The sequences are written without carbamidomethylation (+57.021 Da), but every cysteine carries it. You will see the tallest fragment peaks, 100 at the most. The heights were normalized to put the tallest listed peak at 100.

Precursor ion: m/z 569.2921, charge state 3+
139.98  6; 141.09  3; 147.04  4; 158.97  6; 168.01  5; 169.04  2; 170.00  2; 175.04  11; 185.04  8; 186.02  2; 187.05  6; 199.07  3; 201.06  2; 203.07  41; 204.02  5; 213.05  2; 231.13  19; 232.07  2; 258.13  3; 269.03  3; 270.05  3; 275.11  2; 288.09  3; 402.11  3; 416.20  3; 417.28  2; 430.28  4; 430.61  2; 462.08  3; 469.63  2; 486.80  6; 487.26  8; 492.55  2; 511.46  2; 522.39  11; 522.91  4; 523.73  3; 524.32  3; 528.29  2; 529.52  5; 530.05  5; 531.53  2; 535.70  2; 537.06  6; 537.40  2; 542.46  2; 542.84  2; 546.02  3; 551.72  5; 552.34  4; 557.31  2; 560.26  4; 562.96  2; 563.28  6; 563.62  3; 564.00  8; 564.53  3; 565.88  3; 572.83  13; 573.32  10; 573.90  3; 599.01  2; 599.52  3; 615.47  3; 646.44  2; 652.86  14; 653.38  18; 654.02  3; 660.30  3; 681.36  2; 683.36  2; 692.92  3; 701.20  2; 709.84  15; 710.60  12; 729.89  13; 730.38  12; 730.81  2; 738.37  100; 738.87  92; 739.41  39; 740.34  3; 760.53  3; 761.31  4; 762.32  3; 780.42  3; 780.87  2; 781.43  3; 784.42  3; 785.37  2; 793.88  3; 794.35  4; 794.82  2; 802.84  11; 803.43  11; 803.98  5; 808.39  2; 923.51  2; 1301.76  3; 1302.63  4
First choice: TEGNCTALTRGELKR
Reliability: very strong, 99%
Modifications: only the fixed ones; Monoisotopic mass: 1704.8577 Da; Error: -1.9 ppm; Explained intensity: 34%; Bond coverage: 8 of 14; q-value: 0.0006; From protein: Cornulin (CRNN, Q9UBG3); Residues: 21-35; Organism: Homo sapiens; Precursor neutral mass: 1704.854 Da; Residues whose order the peaks leave open: A7-E12, L13-K14
Fragment annotation: 175.04 -> y1, 203.07 -> a2, 213.05 -> b2-18, 231.13 -> b2, 288.09 -> b3, 402.11 -> b4, 416.20 -> y3, 522.39 -> y9(2+), 573.32 -> y10(2+), 652.86 -> y11(2+), 709.84 -> y12(2+), 738.37 -> y13(2+), 802.84 -> y14(2+)

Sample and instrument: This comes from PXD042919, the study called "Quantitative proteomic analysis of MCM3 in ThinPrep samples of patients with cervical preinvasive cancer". Sample species: Homo sapiens. Conditions of this sample: material: cervical cytology cells (ThinPrep liquid-based sample); method: Orbitrap Fusion, DDA. The peptides result from digestion with trypsin. Fragment masses are of low resolution, good to about 0.5 m/z.